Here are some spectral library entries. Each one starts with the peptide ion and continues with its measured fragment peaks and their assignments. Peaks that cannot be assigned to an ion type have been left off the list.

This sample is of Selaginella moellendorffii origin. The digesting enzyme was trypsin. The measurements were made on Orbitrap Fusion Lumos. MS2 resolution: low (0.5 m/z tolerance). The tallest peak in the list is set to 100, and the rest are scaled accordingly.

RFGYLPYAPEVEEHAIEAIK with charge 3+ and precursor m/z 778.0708
    mz:637.55 ab:37.6 (b5)
    mz:638.62 ab:20.8 (b5 M+1)
    mz:644.44 ab:12.6 (y6)
    mz:683.14 ab:100.0 (y12(2+))
    mz:734.51 ab:11.1 (b6)
    mz:845.35 ab:18.6 (b14(2+))
    mz:897.76 ab:22.5 (b7)
    mz:910.72 ab:11.5 (y8)
    mz:968.69 ab:79.6 (b8)
    mz:969.68 ab:61.1 (b8 M+1)
    mz:1001.90 ab:47.5 (b17(2+))
    mz:1037.05 ab:36.6 (b18(2+))
    mz:1039.74 ab:30.9 (y9)
    mz:1040.80 ab:10.6 (y9 M+1)
    mz:1093.99 ab:23.2 (b19(2+))
    mz:1194.86 ab:11.3 (b10)
    mz:1364.96 ab:23.4 (y12)
    mz:1365.92 ab:19.0 (y12 M+1)
Estimated confidence: secure, 98%

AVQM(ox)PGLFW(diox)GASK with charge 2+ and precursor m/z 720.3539
    mz:299.22 ab:7.0 (b3)
    mz:305.33 ab:5.5 (y3)
    mz:446.27 ab:19.9 (b4)
    mz:498.04 ab:15.7 (y9(2+))
    mz:580.47 ab:7.0 (y5)
    mz:635.60 ab:68.9 (y11(2+))
    mz:685.02 ab:11.7 (y12(2+))
    mz:711.33 ab:77.1 (precursor-H2O(2+))
    mz:727.59 ab:7.5 (y6)
    mz:840.47 ab:5.2 (y7)
    mz:897.70 ab:7.4 (y8)
    mz:976.67 ab:4.9 (y9-H2O)
    mz:994.68 ab:100.0 (y9)
    mz:995.67 ab:41.8 (y9 M+1)
    mz:1078.76 ab:5.4 (b9)
    mz:1141.76 ab:27.4 (y10)
    mz:1142.80 ab:16.7 (y10 M+1)
    mz:1206.77 ab:6.1 (b11)
Estimated confidence: probable, 90%

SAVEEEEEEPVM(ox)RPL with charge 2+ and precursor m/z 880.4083
    mz:728.55 ab:100.0 (y6)
    mz:729.61 ab:38.8 (y6 M+1)
    mz:766.73 ab:38.1 (b13(2+))
    mz:774.37 ab:8.9 (b7)
    mz:857.82 ab:78.2 (y7)
    mz:858.85 ab:28.6 (y7 M+1)
    mz:871.70 ab:15.5 (precursor-H2O(2+))
    mz:903.49 ab:14.7 (b8)
    mz:986.68 ab:9.4 (y8)
    mz:1032.57 ab:71.3 (b9)
    mz:1033.60 ab:30.8 (b9 M+1)
    mz:1115.77 ab:14.8 (y9)
    mz:1116.87 ab:11.3 (y9 M+1)
    mz:1375.82 ab:16.2 (b12)
Estimated confidence: secure, 99%